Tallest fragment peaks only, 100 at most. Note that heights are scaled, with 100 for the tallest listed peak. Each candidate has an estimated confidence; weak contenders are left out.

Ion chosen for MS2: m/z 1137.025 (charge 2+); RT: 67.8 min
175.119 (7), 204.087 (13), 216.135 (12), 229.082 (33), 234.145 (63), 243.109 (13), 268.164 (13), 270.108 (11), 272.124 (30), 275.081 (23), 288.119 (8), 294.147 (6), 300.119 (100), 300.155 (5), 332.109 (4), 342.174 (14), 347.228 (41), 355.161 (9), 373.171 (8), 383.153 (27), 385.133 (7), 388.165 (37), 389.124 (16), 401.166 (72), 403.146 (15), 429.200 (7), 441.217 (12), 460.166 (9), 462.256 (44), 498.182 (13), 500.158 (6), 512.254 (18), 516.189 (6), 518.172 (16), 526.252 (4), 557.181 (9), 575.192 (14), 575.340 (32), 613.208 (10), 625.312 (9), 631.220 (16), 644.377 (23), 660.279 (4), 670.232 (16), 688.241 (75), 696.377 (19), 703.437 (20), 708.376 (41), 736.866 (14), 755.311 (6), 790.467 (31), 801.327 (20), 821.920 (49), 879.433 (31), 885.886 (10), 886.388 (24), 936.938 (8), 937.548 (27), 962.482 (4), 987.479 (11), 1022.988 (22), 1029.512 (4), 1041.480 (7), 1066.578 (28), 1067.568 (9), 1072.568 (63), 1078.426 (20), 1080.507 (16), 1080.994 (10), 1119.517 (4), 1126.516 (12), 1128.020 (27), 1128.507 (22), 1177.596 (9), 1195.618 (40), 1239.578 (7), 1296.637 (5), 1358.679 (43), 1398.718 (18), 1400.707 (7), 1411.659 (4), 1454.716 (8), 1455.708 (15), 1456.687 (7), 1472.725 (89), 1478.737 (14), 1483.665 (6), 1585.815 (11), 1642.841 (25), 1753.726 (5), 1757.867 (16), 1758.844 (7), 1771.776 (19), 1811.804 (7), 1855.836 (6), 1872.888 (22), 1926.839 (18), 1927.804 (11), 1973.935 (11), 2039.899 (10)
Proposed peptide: (+42.01)-ADATDDGINYEEFSKLDISK [99%]
Mods: acetylation on the N-terminus | Elemental formula: C98H149N23O39 | Calculated mass: 2272.0383 Da | Protein match: EF-hand domain-containing protein (PSYICH_LOCUS10773, A0A9P0D503) | Protein positions: 2-21 | Protein's organism: Psylliodes chrysocephalus | Residues whose order the peaks leave open: E12-F13, S19-K20
Annotation: [(234.145, "y(2) +SK"), (347.228, "y(3) +I"), (462.256, "y(4) +D"), (575.340, "y(5) +L"), (703.437, "y(6) +K"), (790.467, "y(7) +S"), (1066.578, "y(9) +EF"), (1195.618, "y(10) +E"), (1358.679, "y(11) +Y"), (1472.725, "y(12) +N"), (736.866, "y(12)(2+)"), (1585.815, "y(13) +I"), (1642.841, "y(14) +G"), (821.920, "y(14)(2+)"), (1757.867, "y(15) +D"), (879.433, "y(15)(2+)"), (1872.888, "y(16) +D"), (936.938, "y(16)(2+)"), (1973.935, "y(17) +T"), (987.479, "y(17)(2+)"), (1022.988, "y(18)(2+) +A"), (1080.507, "y(19)(2+) +D"), (229.082, "b(2) +(+42.01)-AD"), (300.119, "b(3) +A"), (401.166, "b(4) +T"), (516.189, "b(5) +D"), (631.220, "b(6) +D"), (688.241, "b(7) +G"), (801.327, "b(8) +I"), (1078.426, "b(10) +NY"), (1811.804, "b(16)"), (1926.839, "b(17) +D"), (2039.899, "b(18) +I"), (216.135, "y(2)-H2O"), (1177.596, "y(10)-H2O"), (1454.716, "y(12)-H2O"), (1455.708, "y(12)-NH3"), (383.153, "b(4)-H2O"), (498.182, "b(5)-H2O"), (613.208, "b(6)-H2O"), (670.232, "b(7)-H2O"), (272.124, "a(3)"), (373.171, "a(4)"), (1128.020, "parent-H2O(2+)"), (1128.507, "parent-NH3(2+)"), (270.108, "internal DAT-H2O"), (288.119, "internal DAT"), (332.109, "internal TDD"), (403.146, "internal DATD")]

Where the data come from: Sample source (organism): Psylliodes chrysocephalus. The sample: material: whole body, adult females (pool of 4). Digestion was done with trypsin. MS2 spectra: HCD, acquired on Q Exactive.